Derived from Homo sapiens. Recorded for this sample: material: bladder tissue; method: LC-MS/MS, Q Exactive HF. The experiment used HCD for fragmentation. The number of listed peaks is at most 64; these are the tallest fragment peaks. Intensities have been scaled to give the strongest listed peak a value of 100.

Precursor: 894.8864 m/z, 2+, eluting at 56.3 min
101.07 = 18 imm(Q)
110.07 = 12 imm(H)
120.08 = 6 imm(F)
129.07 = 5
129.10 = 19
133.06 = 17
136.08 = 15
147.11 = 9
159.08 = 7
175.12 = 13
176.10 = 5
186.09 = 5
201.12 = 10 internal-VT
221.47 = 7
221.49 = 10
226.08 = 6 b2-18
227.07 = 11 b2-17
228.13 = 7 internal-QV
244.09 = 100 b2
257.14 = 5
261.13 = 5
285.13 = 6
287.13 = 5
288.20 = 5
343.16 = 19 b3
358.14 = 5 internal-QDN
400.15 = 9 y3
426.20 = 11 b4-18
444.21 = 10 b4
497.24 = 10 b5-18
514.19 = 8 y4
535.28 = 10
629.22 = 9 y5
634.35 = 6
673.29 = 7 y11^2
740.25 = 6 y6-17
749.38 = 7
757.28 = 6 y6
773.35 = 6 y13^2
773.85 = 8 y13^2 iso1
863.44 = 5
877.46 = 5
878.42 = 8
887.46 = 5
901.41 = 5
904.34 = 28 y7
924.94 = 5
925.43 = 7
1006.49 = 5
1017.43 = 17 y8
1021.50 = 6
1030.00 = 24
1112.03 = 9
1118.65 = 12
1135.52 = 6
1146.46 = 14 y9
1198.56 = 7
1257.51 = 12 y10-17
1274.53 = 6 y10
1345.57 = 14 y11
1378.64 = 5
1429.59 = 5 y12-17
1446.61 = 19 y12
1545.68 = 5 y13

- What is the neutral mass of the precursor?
  First m/z − 1.00728, then × 2: 1787.758 Da.

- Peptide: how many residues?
  Residues: 15.

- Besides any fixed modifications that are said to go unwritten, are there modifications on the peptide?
  No modification to report.

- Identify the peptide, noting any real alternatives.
  DQVTAQEIFQDNHED
Chance of being right: 0.99

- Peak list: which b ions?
  b2, b3 and b4.